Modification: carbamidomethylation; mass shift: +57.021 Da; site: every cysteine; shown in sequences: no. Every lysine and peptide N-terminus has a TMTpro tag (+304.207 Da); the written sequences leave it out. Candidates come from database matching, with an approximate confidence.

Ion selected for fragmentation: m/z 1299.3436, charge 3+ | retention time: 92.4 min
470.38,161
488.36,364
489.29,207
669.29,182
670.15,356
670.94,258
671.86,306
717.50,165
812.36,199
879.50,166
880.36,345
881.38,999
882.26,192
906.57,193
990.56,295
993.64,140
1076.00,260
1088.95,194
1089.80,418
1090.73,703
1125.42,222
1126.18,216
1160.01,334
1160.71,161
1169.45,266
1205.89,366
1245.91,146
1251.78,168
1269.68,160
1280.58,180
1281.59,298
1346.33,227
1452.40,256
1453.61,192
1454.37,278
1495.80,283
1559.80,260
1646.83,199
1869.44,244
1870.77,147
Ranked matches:
1. EELQAN(+0.98)GSAPAADKEEPAAAGSGAASPSAAEK 0.55
2. something else 0.45
Observed mass: 3895.009 Da
Explained peaks:
470.38,161 (?)
488.36,364 (?)
489.29,207 (?)
669.29,182 (y12++)
670.15,356 (?)
670.94,258 (?)
671.86,306 (?)
717.50,165 (?)
812.36,199 (?)
879.50,166 (y17-H2O++)
880.36,345 (?)
881.38,999 (?)
882.26,192 (?)
906.57,193 (y6)
990.56,295 (b6)
993.64,140 (y7)
1076.00,260 (?)
1088.95,194 (?)
1089.80,418 (?)
1090.73,703 (?)
1125.42,222 (b16++)
1126.18,216 (?)
1160.01,334 (?)
1160.71,161 (?)
1169.45,266 (y19++)
1205.89,366 (b9)
1245.91,146 (?)
1251.78,168 (?)
1269.68,160 (?)
1280.58,180 (b20++)
1281.59,298 (?)
1346.33,227 (y23++)
1452.40,256 (b25++)
1453.61,192 (?)
1454.37,278 (?)
1495.80,283 (b26++)
1559.80,260 (b13)
1646.83,199 (y16)
1869.44,244 (?)
1870.77,147 (?)

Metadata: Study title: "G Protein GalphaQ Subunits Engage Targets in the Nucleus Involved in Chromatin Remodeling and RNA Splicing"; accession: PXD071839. The biological material was derived from Homo sapiens. Experimental condition: strain: HEK293A; material: cells; extract: streptavidin pulldown of biotinylated proteins; multiplexed conditions: Galphaq(Q209L)-TurboID, Galphaq(wild type)-TurboID, TurboID-CaaX control. The enzyme used for digestion was trypsin. How were the spectra acquired? On Orbitrap Fusion, using CID. Fragment tolerance: 0.5 m/z.